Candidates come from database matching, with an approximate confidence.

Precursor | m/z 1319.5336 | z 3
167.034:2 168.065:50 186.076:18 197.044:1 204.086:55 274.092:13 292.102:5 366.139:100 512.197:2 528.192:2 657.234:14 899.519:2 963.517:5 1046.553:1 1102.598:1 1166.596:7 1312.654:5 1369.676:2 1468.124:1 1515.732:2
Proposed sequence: none found

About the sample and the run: The sample was digested using trypsin. Fragmentation by HCD.